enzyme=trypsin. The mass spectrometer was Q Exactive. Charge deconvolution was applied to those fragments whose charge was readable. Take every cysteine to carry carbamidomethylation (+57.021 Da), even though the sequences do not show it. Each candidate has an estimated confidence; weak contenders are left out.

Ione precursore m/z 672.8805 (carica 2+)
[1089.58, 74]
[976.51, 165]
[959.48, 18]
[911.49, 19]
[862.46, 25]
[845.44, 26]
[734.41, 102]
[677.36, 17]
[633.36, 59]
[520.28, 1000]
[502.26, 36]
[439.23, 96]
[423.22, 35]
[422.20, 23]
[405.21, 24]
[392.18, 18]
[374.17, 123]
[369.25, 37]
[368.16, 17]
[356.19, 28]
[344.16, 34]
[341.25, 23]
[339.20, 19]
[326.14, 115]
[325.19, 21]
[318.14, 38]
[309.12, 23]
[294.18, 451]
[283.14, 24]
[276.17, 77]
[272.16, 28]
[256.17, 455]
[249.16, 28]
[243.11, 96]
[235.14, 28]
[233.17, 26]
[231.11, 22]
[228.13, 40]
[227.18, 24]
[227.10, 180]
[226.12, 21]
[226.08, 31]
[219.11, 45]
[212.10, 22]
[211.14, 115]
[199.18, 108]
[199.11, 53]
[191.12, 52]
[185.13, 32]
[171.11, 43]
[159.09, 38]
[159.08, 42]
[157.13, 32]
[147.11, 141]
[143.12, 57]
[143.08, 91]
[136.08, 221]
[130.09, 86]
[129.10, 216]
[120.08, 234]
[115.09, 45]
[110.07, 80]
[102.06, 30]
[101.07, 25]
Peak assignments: 101.07 -> imm(Q), 102.06 -> imm(E), 115.09 -> a2, 120.08 -> imm(F), 129.10 -> y1-H2O, 130.09 -> y1-NH3, 143.08 -> b2, 147.11 -> y1, 157.13 -> AI-CO internal, 185.13 -> AI internal, 199.11 -> PE-CO internal, 199.18 -> II-CO internal, 211.14 -> IP internal, 227.10 -> PE internal, 227.18 -> II internal, 228.13 -> IN internal, 243.11 -> NQ internal, 256.17 -> b3, 276.17 -> y2-H2O, 294.18 -> y2, 326.14 -> NQT-H2O internal, 341.25 -> a4, 344.16 -> NQT internal, 356.19 -> INQ internal, 369.25 -> b4, 374.17 -> PEF internal, 405.21 -> y3-H2O, 423.22 -> y3, 502.26 -> y4-H2O, 520.28 -> y4, 633.36 -> y5, 734.41 -> y6, 845.44 -> y7-NH3, 862.46 -> y7, 959.48 -> y8-NH3, 976.51 -> y8
Potential peptides: {"AAIINQTIPEFK": "99%"}
Mods: none | Monoisotopic mass: 1343.7449 Da | Cleavages seen: 10 of 11 | Observed mass: 1343.746 Da | Order taken from the database: none